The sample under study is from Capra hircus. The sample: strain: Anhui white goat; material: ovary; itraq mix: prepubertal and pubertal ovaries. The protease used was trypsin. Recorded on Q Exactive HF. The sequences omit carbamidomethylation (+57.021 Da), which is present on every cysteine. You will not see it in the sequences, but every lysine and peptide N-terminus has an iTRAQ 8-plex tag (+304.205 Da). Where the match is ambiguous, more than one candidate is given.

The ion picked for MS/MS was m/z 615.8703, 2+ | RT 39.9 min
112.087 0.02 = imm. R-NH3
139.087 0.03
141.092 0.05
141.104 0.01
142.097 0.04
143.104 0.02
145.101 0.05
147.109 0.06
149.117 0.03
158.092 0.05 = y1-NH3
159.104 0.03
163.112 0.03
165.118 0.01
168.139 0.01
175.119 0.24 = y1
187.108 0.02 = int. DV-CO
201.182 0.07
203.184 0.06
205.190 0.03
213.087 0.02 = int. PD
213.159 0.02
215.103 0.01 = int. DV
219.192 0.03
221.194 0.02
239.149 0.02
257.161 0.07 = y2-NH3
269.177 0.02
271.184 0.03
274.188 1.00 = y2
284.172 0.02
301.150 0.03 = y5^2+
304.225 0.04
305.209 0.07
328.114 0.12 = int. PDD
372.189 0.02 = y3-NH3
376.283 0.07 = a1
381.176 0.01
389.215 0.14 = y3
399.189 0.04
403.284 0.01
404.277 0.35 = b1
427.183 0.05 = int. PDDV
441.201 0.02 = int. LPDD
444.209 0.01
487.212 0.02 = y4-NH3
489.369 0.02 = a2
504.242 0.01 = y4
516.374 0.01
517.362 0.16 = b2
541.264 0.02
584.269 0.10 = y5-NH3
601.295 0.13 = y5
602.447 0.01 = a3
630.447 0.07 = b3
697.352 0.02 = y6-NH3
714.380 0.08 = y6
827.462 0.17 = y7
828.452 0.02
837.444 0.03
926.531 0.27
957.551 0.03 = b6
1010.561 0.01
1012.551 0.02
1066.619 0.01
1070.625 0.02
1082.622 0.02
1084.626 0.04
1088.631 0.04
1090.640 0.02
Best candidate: VILPDDVR, almost certain
Calculated mass: 1229.7286 Da | Bonds covered: 7 of 7 | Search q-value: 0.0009 | Precursor neutral mass: 1229.726 Da